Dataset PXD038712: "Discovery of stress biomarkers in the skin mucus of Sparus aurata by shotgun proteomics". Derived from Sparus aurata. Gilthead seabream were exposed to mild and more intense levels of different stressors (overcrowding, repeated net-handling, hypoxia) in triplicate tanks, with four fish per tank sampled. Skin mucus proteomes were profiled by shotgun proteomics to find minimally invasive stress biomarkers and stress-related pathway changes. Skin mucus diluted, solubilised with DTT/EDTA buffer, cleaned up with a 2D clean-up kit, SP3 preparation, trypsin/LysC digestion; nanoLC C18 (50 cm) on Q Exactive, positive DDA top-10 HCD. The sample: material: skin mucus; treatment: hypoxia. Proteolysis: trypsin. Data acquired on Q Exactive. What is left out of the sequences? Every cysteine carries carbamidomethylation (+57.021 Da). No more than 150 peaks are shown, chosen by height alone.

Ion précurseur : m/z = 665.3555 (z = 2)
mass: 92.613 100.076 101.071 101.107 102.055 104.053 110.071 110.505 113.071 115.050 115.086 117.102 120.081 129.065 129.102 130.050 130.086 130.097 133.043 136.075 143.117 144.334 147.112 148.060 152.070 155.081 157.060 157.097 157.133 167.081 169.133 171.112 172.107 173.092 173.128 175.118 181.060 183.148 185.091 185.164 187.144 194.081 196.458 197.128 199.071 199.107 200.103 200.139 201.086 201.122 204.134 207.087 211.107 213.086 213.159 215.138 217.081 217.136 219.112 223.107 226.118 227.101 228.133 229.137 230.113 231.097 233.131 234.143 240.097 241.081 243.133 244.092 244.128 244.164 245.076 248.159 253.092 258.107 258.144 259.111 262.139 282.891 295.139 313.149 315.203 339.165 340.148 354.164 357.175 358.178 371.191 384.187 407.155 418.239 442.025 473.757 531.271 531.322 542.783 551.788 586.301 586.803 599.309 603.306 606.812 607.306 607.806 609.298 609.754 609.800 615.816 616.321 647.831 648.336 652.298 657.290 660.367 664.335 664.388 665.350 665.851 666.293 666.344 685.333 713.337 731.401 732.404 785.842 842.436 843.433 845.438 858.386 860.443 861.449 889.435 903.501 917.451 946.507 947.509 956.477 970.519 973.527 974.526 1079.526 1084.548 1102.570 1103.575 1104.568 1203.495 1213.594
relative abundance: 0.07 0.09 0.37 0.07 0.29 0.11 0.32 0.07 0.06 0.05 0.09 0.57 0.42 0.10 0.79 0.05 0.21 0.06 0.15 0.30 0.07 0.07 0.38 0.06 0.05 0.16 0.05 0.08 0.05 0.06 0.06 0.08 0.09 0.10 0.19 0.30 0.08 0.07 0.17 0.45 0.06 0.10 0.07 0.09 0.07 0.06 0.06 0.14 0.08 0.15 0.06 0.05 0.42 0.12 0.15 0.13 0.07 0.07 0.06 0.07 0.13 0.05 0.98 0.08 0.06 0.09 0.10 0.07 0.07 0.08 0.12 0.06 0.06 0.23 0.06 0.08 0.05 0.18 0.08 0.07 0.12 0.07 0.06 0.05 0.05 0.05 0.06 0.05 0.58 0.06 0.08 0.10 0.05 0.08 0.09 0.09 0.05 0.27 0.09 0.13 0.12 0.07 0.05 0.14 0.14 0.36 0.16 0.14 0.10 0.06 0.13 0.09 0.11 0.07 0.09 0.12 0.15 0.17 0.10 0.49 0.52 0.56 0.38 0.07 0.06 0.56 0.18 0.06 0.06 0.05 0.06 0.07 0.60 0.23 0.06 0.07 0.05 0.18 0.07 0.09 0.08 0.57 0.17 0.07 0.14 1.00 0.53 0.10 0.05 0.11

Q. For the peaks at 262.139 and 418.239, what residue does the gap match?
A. Gap: 156.100 | Match: arginine (R) | Residue mass: 156.101

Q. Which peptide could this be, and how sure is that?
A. VQELEAELRDK
Chance of being right: 99%

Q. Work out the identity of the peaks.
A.
147.112 → y1
262.139 → y2
418.239 → y3
531.322 → y4
660.367 → y5
731.401 → y6
860.443 → y7
973.527 → y8
1102.570 → y9
551.788 → y9++
615.816 → y10++
228.133 → b2
357.175 → b3
129.102 → y1-H2O
130.086 → y1-NH3
244.128 → y2-H2O
842.436 → y7-H2O
542.783 → y9-H2O++
1213.594 → y10-NH3
606.812 → y10-H2O++
607.306 → y10-NH3++
211.107 → b2-NH3
339.165 → b3-H2O
340.148 → b3-NH3
200.139 → a2
665.350 → parent++
173.092 → EA-CO internal
201.086 → EA internal
215.138 → EL-CO internal
230.113 → QE-CO internal
240.097 → QE-H2O internal
243.133 → EL internal
258.107 → QE internal
371.191 → QEL internal
101.071 → imm. Q
101.107 → imm. K
102.055 → imm. E
229.137 → b2 M+1
259.111 → QE internal M+1
358.178 → b3 M+1
607.806 → y10-NH3++ M+1
616.321 → y10++ M+1
665.851 → parent++ M+1
732.404 → y6 M+1
843.433 → y7-H2O M+1
861.449 → y7 M+1
974.526 → y8 M+1
1103.575 → y9 M+1
1104.568 → y9 M+2

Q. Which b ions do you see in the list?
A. b2 and b3.

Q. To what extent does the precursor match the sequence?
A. Theory gives m/z 665.3541; the error is then +2.1 ppm.

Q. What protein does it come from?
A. Homer scaffold protein 2 (HOMER2, A0A671Y710), residues 265 to 275.